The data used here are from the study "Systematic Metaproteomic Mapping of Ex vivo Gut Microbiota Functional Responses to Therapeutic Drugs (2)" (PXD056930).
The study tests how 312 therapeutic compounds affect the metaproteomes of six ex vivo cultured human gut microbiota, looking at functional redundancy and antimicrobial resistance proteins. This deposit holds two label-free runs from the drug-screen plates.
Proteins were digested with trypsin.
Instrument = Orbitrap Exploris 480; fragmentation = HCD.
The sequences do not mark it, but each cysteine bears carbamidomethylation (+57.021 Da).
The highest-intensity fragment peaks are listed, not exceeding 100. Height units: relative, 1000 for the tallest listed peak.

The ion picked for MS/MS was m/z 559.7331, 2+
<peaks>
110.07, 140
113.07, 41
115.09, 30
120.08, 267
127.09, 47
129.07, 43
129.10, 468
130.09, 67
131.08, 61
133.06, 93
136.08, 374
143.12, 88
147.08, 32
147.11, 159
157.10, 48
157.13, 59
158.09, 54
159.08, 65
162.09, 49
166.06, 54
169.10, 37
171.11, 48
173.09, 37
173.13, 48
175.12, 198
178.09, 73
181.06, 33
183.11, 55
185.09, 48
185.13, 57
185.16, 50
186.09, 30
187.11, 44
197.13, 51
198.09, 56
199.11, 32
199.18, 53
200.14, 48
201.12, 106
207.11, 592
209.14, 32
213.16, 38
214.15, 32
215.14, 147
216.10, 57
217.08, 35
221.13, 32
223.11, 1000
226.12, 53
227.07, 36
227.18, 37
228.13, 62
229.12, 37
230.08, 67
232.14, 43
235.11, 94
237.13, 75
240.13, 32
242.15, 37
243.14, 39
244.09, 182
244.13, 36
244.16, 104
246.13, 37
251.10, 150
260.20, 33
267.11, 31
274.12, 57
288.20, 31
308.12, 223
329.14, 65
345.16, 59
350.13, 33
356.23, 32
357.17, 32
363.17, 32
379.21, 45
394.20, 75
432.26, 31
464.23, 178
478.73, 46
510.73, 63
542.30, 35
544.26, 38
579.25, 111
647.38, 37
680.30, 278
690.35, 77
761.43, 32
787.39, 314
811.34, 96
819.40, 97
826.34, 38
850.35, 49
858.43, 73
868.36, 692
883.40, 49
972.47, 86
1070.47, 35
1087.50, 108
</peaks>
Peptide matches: {"SYGMTDTMGR": "99%"}
Theoretical neutral mass: 1117.4532 Da
Mass error: -1.4 ppm
Bond coverage: 7 of 9
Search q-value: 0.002
Measured neutral mass: 1117.452 Da
Peptide ends: one end was not made by the enzyme
Stretches of unproven order: S1-Y2, T7-M8
Peak assignments: imm(Y) (136.08), y1-17 (158.09), y1 (175.12), a2 (223.11), y2 (232.14), b2 (251.10), b3 (308.12), y4 (464.23), y5 (579.25), y6 (680.30), y7 (811.34), y8-18 (850.35), y8 (868.36)